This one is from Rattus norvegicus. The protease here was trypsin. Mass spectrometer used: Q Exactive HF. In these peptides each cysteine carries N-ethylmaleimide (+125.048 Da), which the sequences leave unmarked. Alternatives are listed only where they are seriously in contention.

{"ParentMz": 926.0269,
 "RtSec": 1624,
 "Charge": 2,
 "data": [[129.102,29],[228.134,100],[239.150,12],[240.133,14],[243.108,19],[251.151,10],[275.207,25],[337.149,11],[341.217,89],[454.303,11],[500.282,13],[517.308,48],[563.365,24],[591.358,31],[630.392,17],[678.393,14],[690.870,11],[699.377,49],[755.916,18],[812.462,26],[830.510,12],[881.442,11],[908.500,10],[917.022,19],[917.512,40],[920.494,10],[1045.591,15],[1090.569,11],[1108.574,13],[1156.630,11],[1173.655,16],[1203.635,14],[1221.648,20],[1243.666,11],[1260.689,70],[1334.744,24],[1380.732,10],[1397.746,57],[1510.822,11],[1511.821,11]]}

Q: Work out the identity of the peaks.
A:
- b2, 228.134
- b3, 341.217
- y11, 1260.689
- y12, 1397.746
- y12++, 699.377
- y4, 517.308
- p-NH3++, 917.512
- b5, 591.358
- y1-H2O, 129.102
- y14++, 812.462
- y2, 275.207
- a5, 563.365
- b12, 1334.744
- b11, 1221.648
- p-H2O++, 917.022
- internal QN, 243.108
- y13++, 755.916
- y5, 630.392
- y10, 1173.655
- y9, 1045.591
- b11-H2O, 1203.635
- b6, 678.393
- y4-NH3, 500.282
- b10, 1108.574
- y7, 830.510
- y12-NH3++, 690.870
- y10-NH3, 1156.630
- y13 M+1, 1511.821
- y11-NH3, 1243.666
- y13, 1510.822
- b4, 454.303
- b10-H2O, 1090.569
- internal LH, 251.151
- b8, 920.494
- y12-NH3, 1380.732

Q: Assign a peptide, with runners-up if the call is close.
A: {"VQLLHSQNTSLINQKK": "99%"}

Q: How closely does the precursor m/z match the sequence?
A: Theoretical m/z = 926.0260, thus error = +1.0 ppm.

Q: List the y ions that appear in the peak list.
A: y2, y4, y5, y7, y9, y10, y11, y12, y13 and y14.

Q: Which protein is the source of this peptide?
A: Myosin-6 (Myh6, P02563), residues 1714 to 1729; it is shared, with other genes numbering 3.

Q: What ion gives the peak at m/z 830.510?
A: The signal at m/z 830.510 is annotated y7: the last 7 residues (SLINQKK), charge 1+.